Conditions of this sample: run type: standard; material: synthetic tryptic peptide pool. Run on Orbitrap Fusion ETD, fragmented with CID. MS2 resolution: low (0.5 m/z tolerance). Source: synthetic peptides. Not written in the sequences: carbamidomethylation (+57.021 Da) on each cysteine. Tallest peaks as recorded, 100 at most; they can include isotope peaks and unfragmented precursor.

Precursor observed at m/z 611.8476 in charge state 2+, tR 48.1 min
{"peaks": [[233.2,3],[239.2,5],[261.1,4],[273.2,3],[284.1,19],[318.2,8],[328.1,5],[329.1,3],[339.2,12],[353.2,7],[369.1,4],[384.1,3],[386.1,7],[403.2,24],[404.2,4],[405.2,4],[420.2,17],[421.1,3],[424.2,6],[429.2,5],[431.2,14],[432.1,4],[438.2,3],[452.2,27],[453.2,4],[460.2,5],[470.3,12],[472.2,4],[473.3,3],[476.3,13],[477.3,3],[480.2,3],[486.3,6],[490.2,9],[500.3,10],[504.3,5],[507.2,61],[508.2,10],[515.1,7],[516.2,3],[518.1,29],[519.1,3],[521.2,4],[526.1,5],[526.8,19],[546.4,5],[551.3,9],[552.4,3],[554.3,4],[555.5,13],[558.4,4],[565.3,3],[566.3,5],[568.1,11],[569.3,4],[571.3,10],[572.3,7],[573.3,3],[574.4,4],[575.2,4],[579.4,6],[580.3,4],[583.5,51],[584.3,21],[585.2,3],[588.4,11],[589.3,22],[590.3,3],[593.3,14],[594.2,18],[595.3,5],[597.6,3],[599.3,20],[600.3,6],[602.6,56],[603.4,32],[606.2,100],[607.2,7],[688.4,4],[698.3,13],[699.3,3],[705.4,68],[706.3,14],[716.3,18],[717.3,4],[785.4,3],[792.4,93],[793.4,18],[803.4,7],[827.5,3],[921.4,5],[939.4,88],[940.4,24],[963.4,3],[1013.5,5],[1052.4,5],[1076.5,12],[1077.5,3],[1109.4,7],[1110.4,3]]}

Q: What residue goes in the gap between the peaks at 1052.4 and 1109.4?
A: Observed 57.0, residue mass 57.0, matched to glycine (G).

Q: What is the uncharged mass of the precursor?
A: 1221.681 Da, which is the difference m/z − 1.00728 multiplied by 2.

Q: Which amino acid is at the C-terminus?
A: Residue: lysine (K).

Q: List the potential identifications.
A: {"LGIFSVVSCLK": "confident"}

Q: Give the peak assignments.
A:
- 284.1: b_3+
- 403.2: a_4+
- 420.2: y_3+
- 421.1: y_3+ 13C
- 431.2: b_4+
- 432.1: b_4+ 13C
- 470.3: y_8++
- 490.2: y_4-NH3+ or a_5+
- 500.3: b_5-H2O+
- 507.2: y_4+
- 508.2: y_4+ 13C
- 526.8: y_9++
- 555.5: y_10++
- 589.3: a_6+ or y_5-NH3+
- 599.3: b_6-H2O+
- 600.3: b_6-H2O+ 13C
- 602.6: precursor-H2O++
- 606.2: y_5+
- 607.2: y_5+ 13C
- 698.3: b_7-H2O+
- 699.3: b_7-H2O+ 13C
- 705.4: y_6+
- 706.3: y_6+ 13C
- 716.3: b_7+
- 717.3: b_7+ 13C
- 785.4: b_8-H2O+
- 792.4: y_7+
- 793.4: y_7+ 13C
- 803.4: b_8+
- 921.4: y_8-H2O+
- 939.4: y_8+
- 940.4: y_8+ 13C
- 963.4: b_9+
- 1052.4: y_9+
- 1076.5: b_10+
- 1077.5: b_10+ 13C
- 1109.4: y_10+
- 1110.4: y_10+ 13C

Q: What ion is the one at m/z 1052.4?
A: The m/z 1052.4 peak is y_9+, meaning the last 9 residues (IFSVVSCLK), charge 1+.

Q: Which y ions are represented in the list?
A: y3, y4, y5, y6, y7, y8, y9 and y10.